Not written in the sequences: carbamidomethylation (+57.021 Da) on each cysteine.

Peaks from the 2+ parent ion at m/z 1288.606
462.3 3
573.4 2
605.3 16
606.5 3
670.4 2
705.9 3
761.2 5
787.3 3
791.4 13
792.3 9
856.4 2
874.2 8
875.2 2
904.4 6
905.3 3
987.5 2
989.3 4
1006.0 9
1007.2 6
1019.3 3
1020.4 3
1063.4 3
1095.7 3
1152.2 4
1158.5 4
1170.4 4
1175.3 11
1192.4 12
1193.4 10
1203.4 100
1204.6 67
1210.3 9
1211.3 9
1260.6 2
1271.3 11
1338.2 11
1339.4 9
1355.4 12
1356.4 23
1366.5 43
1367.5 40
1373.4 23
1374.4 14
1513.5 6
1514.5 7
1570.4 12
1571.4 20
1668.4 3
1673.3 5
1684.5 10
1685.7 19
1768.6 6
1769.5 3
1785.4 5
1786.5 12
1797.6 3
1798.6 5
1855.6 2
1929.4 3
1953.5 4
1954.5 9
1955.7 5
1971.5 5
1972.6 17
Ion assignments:
462.3,y3
605.3,y4
791.4,y6
904.4,y7
1019.3,y8
1203.4,y10
1366.5,y11
1513.5,y12
1570.4,y13
1684.5,y14
1797.6,y15
1152.2,y19²⁺
1006.0,b9
1063.4,b10
1210.3,b11
1373.4,b12
761.2,b7-H2O
874.2,b8-H2O
989.3,b9-NH3
1192.4,b11-H2O
1355.4,b12-H2O
1356.4,b12-NH3
1768.6,b16-NH3
1855.6,b17-NH3
1954.5,b18-NH3
606.5,y4+i
875.2,b8-H2O+i
905.3,y7+i
1007.2,b9+i
1204.6,y10+i
1367.5,y11+i
1374.4,b12+i
1514.5,y12+i
1769.5,b16-NH3+i
1955.7,b18-NH3+i
Top hit: SVSLTCMINGFYPSDISVE(+14.02)WEK (confidence 75%); or SVSLTCMINGFYPSDISVEWE(+14.02)K (confidence 15%)
Localization is not certain.
Observed mass: 2575.197 Da

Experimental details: Organism of origin: Homo sapiens. Recorded for this sample: strain: MCF-7; material: cells; extract: immunoprecipitate, in-gel trypsin digest. Enzymatic digestion was performed using trypsin. MS2 resolution: low (0.5 m/z tolerance).